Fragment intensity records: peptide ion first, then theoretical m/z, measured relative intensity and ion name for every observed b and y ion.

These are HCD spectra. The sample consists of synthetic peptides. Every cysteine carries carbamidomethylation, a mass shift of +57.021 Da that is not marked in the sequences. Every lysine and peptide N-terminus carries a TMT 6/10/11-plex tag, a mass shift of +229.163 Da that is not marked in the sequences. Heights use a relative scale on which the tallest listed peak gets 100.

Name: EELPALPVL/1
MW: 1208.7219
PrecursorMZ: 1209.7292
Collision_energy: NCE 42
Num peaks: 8
231.1703 2 y_2
328.2231 4 y_3
359.2128 44 b_1
488.2554 100 b_2
601.3395 38 b_3
698.3922 22 b_4
769.4293 13 b_5
882.5134 2 b_6

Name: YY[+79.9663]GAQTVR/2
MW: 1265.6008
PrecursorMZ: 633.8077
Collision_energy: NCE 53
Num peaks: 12
175.1190 100 y_1
274.1874 22 y_2
375.2350 10 y_3
393.2336 46 b_1
503.2936 4 y_4
574.3307 4 y_5
631.3522 6 y_6
636.2632 22 b_2
693.2847 51 b_3
764.3218 18 b_4
874.3818 3 y_7
892.3804 5 b_5

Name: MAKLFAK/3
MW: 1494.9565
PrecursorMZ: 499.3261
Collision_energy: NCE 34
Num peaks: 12
361.2107 43 b_1
376.2757 56 y_1
395.2565 56 b_3(2+)
432.2478 19 b_2
447.3128 60 y_2
451.7985 65 b_4(2+)
525.3327 68 b_5(2+)
532.8652 35 y_5(2+)
560.8513 38 b_6(2+)
568.3838 100 y_6(2+)
594.3813 52 y_3
707.4653 29 y_4

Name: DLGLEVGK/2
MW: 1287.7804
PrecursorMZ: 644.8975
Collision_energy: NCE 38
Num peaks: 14
345.1971 100 b_1
376.2757 21 y_1
433.2972 58 y_2
458.2812 28 b_2
515.3027 36 b_3
532.3656 36 y_3
628.3867 26 b_4
661.4082 21 y_4
757.4293 41 b_5
774.4922 7 y_5
831.5137 20 y_6
856.4977 13 b_6
913.5192 5 b_7
944.5978 14 y_7

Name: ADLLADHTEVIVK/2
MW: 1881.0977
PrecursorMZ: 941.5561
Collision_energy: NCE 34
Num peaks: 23
301.2073 10 b_1
376.2757 85 y_1
416.2343 72 b_2
475.3441 45 y_2
529.3184 42 b_3
588.4282 27 y_3
598.3115 22 b_9(2+)
642.4024 42 b_4
647.8456 23 b_10(2+)
687.4966 22 y_4
704.3877 9 b_11(2+)
713.4395 26 b_5
816.5392 19 y_5
828.4664 100 b_6
917.5869 27 y_6
965.5254 26 b_7
1054.6458 58 y_7
1169.6727 20 y_8
1195.6156 15 b_9
1240.7098 19 y_9
1294.6841 17 b_10
1407.7681 16 b_11
1506.8365 18 b_12

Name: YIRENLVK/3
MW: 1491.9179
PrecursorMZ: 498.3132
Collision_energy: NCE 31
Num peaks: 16
331.7130 18 b_3(2+)
376.2757 100 y_1
393.2336 12 b_1
396.2343 14 b_4(2+)
453.2558 19 b_5(2+)
475.3441 85 y_2
494.3111 5 y_6(2+)
506.3176 23 b_2
509.7978 15 b_6(2+)
550.8531 13 y_7(2+)
559.3320 22 b_7(2+)
588.4282 17 y_3
702.4711 15 y_4
831.5137 12 y_5
1018.5883 3 b_6
1117.6567 5 b_7

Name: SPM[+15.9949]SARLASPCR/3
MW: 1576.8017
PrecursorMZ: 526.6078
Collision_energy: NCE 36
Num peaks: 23
175.1190 100 y_1
216.6048 9 y_3(2+)
260.1208 5 y_4(2+)
317.2022 52 b_1
335.1496 3 y_2
352.1814 2 y_6(2+)
414.2550 1 b_2
430.2320 7 y_7(2+)
432.2024 37 y_3
438.2340 21 b_6(2+)
465.7505 63 y_8(2+)
494.7760 4 b_7(2+)
509.2665 28 y_9(2+)
519.2344 54 y_4
561.2904 15 b_3
573.8105 89 b_9(2+)
590.2715 84 y_5
631.3106 18 y_11(2+)
648.3224 16 b_4
702.3523 26 b_11(2+)
703.3556 91 y_6
719.3596 5 b_5
859.4567 6 y_7

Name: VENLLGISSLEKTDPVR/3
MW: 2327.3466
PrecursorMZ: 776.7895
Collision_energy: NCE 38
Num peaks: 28
175.1190 23 y_1
329.2386 9 b_1
371.2401 100 y_3
458.2812 8 b_2
472.7899 3 y_6(2+)
486.2671 1 y_4
572.3242 12 b_3
587.3148 1 y_5
637.3693 1 y_9(2+)
680.8853 2 y_10(2+)
685.4082 14 b_4
765.9381 2 y_12(2+)
798.4922 7 b_5
822.4801 2 y_13(2+)
855.5137 10 b_6
871.5269 2 b_12(2+)
922.0507 1 b_13(2+)
936.0436 1 y_15(2+)
944.5726 2 y_6
968.5978 3 b_7
979.5641 28 b_14(2+)
1000.5649 2 y_16(2+)
1055.6299 1 b_8
1073.6152 1 y_7
1077.6248 2 b_16(2+)
1273.7313 3 y_9
1360.7633 2 y_10
1530.8689 2 y_12

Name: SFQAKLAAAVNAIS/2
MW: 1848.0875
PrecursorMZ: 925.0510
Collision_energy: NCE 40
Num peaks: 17
219.1339 3 y_2
317.2022 14 b_1
464.2707 8 b_2
592.3292 14 b_3
602.8763 77 b_7(2+)
629.3900 2 y_11(2+)
638.3949 100 b_8(2+)
663.3663 10 b_4
673.9135 90 b_9(2+)
723.4477 28 b_10(2+)
780.4691 56 b_11(2+)
815.9877 8 b_12(2+)
1020.6243 7 b_5
1133.7083 4 b_6
1204.7454 5 b_7
1275.7825 4 b_8
1346.8197 3 b_9

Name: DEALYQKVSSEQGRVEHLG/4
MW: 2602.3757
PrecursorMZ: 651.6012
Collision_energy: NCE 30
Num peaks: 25
189.1234 19 y_2
326.1823 3 y_3
345.1971 8 b_1
448.2408 3 y_8(2+)
455.2249 1 y_4
474.2397 3 b_2
545.2769 8 b_3
649.3480 3 y_15(3+)
653.8740 16 b_7(2+)
658.3609 18 b_4
684.0372 5 b_14(3+)
703.4082 5 b_8(2+)
717.0600 4 b_15(3+)
746.9242 4 b_9(2+)
753.7359 3 y_18(3+)
760.0742 67 b_16(3+)
767.4158 4 y_7
790.4402 4 b_10(2+)
805.7605 100 b_17(3+)
821.4243 5 b_5
827.9573 3 y_13(2+)
854.9615 5 b_11(2+)
891.9866 3 y_14(2+)
973.5183 4 y_15(2+)
1111.5491 3 y_10

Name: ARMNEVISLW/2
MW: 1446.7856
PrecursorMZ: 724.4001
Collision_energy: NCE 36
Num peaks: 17
205.0972 60 y_1
301.2073 2 b_1
318.1812 18 y_2
416.2209 83 b_5(2+)
457.3084 4 b_2
465.7551 70 b_6(2+)
522.2971 67 b_7(2+)
565.8131 100 b_8(2+)
588.3489 2 b_3
617.3657 2 y_5
622.3552 13 b_9(2+)
702.3918 7 b_4
831.4344 54 b_5
930.5029 51 b_6
1043.5869 20 b_7
1130.6189 37 b_8
1243.7030 7 b_9

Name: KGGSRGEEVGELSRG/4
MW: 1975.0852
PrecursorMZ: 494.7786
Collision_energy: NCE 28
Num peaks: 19
294.2177 9 b_1(2+)
315.5396 21 b_5(3+)
319.1725 10 y_3
334.5467 5 b_6(3+)
377.5609 39 b_7(3+)
394.7552 4 b_4(2+)
420.5751 71 b_8(3+)
432.2565 38 y_4
453.5979 22 b_9(3+)
472.6051 20 b_10(3+)
515.6193 100 b_11(3+)
553.3140 47 b_12(3+)
561.2991 15 y_5
582.3246 23 b_13(3+)
618.3206 58 y_6
695.3395 10 y_14(2+)
717.3890 28 y_7
772.9253 11 b_11(2+)
846.4316 8 y_8

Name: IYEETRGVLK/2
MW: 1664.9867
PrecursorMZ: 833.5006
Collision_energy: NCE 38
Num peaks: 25
343.2543 91 b_1
376.2757 100 y_1
401.2790 7 y_5(2+)
451.8029 49 y_6(2+)
489.3598 37 y_2
506.3176 30 b_2
511.2794 5 b_6(2+)
516.3242 32 y_7(2+)
580.8455 6 y_8(2+)
588.4282 9 y_3
589.3243 10 b_8(2+)
635.3602 35 b_3
645.4497 58 y_4
645.8664 17 b_9(2+)
662.3771 12 y_9(2+)
764.4028 40 b_4
801.5508 4 y_5
865.4504 12 b_5
902.5984 36 y_6
1021.5516 22 b_6
1031.6411 13 y_7
1078.5730 8 b_7
1177.6415 10 b_8
1290.7255 14 b_9
1323.7469 46 y_9